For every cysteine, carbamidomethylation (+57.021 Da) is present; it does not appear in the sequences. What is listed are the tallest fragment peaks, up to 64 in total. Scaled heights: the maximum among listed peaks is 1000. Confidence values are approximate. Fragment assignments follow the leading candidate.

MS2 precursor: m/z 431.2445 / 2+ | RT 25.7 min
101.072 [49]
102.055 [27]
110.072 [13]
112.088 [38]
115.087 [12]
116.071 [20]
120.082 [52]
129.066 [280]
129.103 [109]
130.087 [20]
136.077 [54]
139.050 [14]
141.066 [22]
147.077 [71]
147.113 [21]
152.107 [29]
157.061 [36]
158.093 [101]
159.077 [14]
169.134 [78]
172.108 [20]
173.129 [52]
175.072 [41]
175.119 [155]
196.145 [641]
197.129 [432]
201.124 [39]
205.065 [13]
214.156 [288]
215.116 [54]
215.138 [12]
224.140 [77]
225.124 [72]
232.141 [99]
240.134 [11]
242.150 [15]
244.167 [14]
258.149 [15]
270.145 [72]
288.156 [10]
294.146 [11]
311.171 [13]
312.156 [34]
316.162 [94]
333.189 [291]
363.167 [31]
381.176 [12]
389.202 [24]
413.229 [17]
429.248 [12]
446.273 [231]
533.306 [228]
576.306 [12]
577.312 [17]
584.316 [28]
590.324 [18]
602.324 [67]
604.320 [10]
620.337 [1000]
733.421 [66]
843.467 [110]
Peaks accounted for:
m/z 101.072: a1
m/z 112.088: imm R-NH3
m/z 141.066: internal TG-H2O
m/z 147.077: internal SS-CO
m/z 157.061: internal SS-H2O
m/z 158.093: y1-NH3
m/z 159.077: internal TG
m/z 173.129: internal IS-CO
m/z 175.072: internal SS
m/z 175.119: y1
m/z 197.129: internal LT-H2O
m/z 201.124: internal IS
m/z 214.156: a2
m/z 215.116: y2-NH3
m/z 215.138: internal LT
m/z 224.140: b2-H2O
m/z 225.124: b2-NH3
m/z 232.141: y2
m/z 242.150: b2
m/z 258.149: y5-H2O²⁺
m/z 270.145: internal ISS-H2O
m/z 288.156: internal ISS
m/z 311.171: b3-H2O
m/z 312.156: b3-NH3
m/z 316.162: y3-NH3
m/z 333.189: y3
m/z 389.202: internal SSLT
m/z 429.248: y4-NH3
m/z 446.273: y4
m/z 533.306: y5
m/z 602.324: y6-H2O
m/z 620.337: y6
m/z 733.421: y7
Interpretation: QISSLTGR (confident)
Mods: none
Formula: C35H64N12O13
Theoretical neutral mass: 860.4716 Da
Mass error: +3.3 ppm
Share of listed intensity explained: 69%
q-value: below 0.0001
Stretches of unproven order: none

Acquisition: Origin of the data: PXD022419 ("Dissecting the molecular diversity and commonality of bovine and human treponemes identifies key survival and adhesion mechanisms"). Recorded for this sample: material: cell pellet. enzyme=trypsin. What were the spectra measured on? Q Exactive.